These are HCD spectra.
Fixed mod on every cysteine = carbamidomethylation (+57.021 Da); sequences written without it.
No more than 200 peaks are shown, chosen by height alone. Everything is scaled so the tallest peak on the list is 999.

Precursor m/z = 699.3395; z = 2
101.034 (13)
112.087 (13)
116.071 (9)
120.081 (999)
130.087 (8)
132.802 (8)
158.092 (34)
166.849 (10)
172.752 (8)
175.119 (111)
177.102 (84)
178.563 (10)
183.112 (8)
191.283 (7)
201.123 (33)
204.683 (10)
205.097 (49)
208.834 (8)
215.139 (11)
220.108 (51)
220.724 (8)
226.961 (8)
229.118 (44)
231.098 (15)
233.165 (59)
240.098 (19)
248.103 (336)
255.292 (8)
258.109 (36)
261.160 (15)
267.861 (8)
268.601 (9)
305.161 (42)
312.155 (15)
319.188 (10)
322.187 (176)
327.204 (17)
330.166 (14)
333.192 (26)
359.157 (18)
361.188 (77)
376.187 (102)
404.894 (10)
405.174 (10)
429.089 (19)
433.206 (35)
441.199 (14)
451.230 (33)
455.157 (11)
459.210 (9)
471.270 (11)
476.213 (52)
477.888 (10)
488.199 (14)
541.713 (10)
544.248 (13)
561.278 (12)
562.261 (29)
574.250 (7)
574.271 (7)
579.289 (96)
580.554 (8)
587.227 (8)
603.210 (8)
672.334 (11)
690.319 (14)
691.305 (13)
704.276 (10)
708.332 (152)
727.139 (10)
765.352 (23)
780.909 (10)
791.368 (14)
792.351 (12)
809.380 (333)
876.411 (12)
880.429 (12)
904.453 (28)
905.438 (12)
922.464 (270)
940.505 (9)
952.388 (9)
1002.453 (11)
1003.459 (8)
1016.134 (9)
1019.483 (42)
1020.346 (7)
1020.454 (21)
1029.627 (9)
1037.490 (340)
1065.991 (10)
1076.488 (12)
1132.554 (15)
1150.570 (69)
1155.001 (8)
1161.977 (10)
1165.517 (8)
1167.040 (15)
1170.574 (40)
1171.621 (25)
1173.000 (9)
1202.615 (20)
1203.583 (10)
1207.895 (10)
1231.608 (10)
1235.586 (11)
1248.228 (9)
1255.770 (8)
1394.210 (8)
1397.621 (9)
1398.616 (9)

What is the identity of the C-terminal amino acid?
The residue is arginine (R).

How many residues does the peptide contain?
Length: 11 residues.

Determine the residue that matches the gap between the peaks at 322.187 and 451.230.
It works out to 129.043, which fits glutamate (E) (residue mass 129.043).

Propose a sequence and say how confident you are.
[Carbamyl]-GFLDLTEQEFR
Probability: 99%

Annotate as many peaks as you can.
* 175.119 = y1
* 322.187 = y2
* 451.230 = y3
* 579.289 = y4
* 708.332 = y5
* 809.380 = y6
* 922.464 = y7
* 1037.490 = y8
* 1150.570 = y9
* 101.034 = b1
* 248.103 = b2
* 361.188 = b3
* 476.213 = b4
* 1076.488 = b9
* 158.092 = y1-NH3
* 305.161 = y2-NH3
* 561.278 = y4-H2O
* 562.261 = y4-NH3
* 690.319 = y5-H2O
* 691.305 = y5-NH3
* 791.368 = y6-H2O
* 792.351 = y6-NH3
* 904.453 = y7-H2O
* 905.438 = y7-NH3
* 1019.483 = y8-H2O
* 1020.454 = y8-NH3
* 1132.554 = y9-H2O
* 672.334 = b6-H2O
* 220.108 = a2
* 333.192 = a3
* 201.123 = int LD-CO
* 215.139 = int LT
* 229.118 = int LD
* 231.098 = int TE
* 233.165 = int FL-CO
* 240.098 = int EQ-H2O
* 258.109 = int EQ
* 261.160 = int FL
* 312.155 = int DLT-H2O
* 330.166 = int DLT
* 359.157 = int TEQ
* 376.187 = int FLD
* 405.174 = int QEF
* 459.210 = int DLTE
* 488.199 = int TEQE
* 112.087 = imm(R-NH3)
* 120.081 = imm(F)